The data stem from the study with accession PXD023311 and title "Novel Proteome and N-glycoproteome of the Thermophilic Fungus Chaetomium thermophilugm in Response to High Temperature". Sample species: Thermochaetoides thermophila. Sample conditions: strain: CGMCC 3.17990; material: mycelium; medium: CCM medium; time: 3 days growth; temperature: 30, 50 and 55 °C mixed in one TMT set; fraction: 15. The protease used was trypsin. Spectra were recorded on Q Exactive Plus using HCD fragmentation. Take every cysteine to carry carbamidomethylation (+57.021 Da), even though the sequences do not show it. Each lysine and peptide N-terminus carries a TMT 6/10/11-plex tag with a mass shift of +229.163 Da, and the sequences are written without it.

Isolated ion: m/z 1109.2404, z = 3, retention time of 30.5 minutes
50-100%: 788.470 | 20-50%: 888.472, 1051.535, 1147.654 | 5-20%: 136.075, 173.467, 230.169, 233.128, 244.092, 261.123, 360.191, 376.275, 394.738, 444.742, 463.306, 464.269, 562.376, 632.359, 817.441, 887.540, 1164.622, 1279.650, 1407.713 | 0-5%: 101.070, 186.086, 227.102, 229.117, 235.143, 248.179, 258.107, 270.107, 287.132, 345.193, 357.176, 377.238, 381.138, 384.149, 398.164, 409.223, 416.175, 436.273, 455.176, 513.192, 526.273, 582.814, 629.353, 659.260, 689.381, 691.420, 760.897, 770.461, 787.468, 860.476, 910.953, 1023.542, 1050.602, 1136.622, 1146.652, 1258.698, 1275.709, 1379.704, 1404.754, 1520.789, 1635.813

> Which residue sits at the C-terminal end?
K (lysine).

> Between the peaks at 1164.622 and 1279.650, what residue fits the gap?
Peak-to-peak difference 115.028; matches aspartate (D), residue mass 115.027.

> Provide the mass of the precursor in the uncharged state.
The m/z less the proton mass (1.00728), all multiplied by 3, is 3324.699 Da.

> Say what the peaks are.
376.275 (y1); 463.306 (y2); 562.376 (y3); 691.420 (y4); 788.470 (y5); 394.738 (y5++); 887.540 (y6); 1050.602 (y7); 1147.654 (y8); 1275.709 (y9); 1404.754 (y10); 377.238 (b1); 464.269 (b2); 632.359 (b4); 689.381 (b5); 817.441 (b6); 888.472 (b7); 1051.535 (b8); 1164.622 (b9); 1279.650 (b10); 1407.713 (b11); 1520.789 (b12); 1635.813 (b13); 770.461 (y5-H2O); 629.353 (y9-H2O++); 436.273 (a2); 860.476 (a7); 1023.542 (a8); 1136.622 (a9); 1379.704 (a11); 186.086 (GQ internal); 227.102 (PE internal); 229.117 (LD internal); 233.128 (PY-CO internal); 244.092 (DQ internal); 258.107 (EQ internal); 261.123 (PY internal); 287.132 (QGT internal); 357.176 (LDQ internal); 360.191 (PYV internal); 416.175 (QGTE internal); 101.070 (imm(Q)); 136.075 (imm(Y)); 230.169 (whole tag)

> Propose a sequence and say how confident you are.
- FSPAGQAYLDQLDQGTEQPYVPEVSK (very high)

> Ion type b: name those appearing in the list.
b1, b2, b4, b5, b6, b7, b8, b9, b10, b11, b12 and b13.

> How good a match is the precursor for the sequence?
Taking 1109.2379 as the calculated m/z, the error equals +2.2 ppm.

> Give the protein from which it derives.
Uncharacterized protein (CTHT_0057340, G0SCI4, Chaetomium thermophilum), residues 234 to 259.